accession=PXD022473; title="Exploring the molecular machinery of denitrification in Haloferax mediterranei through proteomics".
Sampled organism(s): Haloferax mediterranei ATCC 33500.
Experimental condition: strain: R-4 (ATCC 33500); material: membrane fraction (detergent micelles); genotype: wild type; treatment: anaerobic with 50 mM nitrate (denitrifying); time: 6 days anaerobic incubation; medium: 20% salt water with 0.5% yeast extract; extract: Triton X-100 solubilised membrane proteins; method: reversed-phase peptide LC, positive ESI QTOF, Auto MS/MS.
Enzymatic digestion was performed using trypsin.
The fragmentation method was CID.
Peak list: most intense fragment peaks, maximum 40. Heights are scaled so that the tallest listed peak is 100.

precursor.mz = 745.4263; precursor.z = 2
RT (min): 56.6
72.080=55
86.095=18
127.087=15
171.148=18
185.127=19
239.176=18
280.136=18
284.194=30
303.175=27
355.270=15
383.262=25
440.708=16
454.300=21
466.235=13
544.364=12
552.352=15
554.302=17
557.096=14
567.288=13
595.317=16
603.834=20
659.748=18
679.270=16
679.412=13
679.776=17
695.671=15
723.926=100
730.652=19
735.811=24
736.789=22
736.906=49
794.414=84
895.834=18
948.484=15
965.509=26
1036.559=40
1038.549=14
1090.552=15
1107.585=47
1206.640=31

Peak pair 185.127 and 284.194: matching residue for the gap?
Observed difference: 99.067. Matching residue: valine (V). Residue mass: 99.068.

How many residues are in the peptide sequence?
A total of 14 residues.

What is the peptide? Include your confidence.
1) LAVVAAK(+43.01)GGLTYQR (0.90)

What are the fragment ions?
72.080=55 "V immonium"
86.095=18 "L/I immonium"
127.087=15 "?"
171.148=18 "?"
185.127=19 "b(2)"
239.176=18 "?"
280.136=18 "?"
284.194=30 "b(3)"
303.175=27 "y(2)"
355.270=15 "a(4)"
383.262=25 "b(4)"
440.708=16 "?"
454.300=21 "b(5)"
466.235=13 "y(3)"
544.364=12 "?"
552.352=15 "?"
554.302=17 "y(10)²⁺"
557.096=14 "?"
567.288=13 "y(4)"
595.317=16 "y(11)-NH3²⁺"
603.834=20 "y(11)²⁺"
659.748=18 "?"
679.270=16 "?"
679.412=13 "b(7)-NH3"
679.776=17 "?"
695.671=15 "?"
723.926=100 "?"
730.652=19 "?"
735.811=24 "?"
736.789=22 "?"
736.906=49 "precursor-NH3²⁺"
794.414=84 "y(7)"
895.834=18 "?"
948.484=15 "y(8)-NH3"
965.509=26 "y(8)"
1036.559=40 "y(9)"
1038.549=14 "?"
1090.552=15 "y(10)-NH3"
1107.585=47 "y(10)"
1206.640=31 "y(11)"

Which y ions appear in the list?
y2, y3, y4, y7, y8, y9, y10 and y11.